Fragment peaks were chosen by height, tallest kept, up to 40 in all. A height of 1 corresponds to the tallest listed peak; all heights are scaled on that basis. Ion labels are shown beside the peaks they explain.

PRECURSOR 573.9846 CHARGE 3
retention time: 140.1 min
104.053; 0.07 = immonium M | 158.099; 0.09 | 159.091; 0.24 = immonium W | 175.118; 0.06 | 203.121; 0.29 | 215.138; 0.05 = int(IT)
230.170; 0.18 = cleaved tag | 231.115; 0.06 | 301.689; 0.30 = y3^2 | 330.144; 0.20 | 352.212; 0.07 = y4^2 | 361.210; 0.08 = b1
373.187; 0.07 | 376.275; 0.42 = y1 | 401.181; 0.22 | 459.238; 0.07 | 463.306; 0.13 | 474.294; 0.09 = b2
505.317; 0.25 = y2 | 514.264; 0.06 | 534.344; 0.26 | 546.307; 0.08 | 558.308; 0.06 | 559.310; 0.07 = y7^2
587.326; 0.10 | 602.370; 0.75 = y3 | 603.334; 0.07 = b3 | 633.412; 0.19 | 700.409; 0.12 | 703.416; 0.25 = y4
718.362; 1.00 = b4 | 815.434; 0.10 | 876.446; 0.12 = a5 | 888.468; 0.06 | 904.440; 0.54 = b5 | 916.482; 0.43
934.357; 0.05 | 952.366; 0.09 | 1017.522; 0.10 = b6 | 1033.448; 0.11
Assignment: (tmt)-MLEDWITPEK(tmt) [high]
Elemental formula: C73[13C]8H128N14[15N]2O22S
Monoisotopic mass: 1718.9319 Da
Error: +0.0 ppm
Share of listed intensity explained: 62%
Cleavages seen: 9 of 9
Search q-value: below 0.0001
Protein match: Aminopeptidase (ENPEP, A0ABI7YXB6)
Species: Felis catus
Observed mass: 1718.932 Da
Stretches of unproven order: none

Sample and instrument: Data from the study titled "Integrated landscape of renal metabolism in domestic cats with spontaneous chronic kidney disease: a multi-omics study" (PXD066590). Source organism: Felis catus. The sample: material: kidney cortex. Protease: trypsin. The spectra were recorded on Orbitrap Fusion Lumos.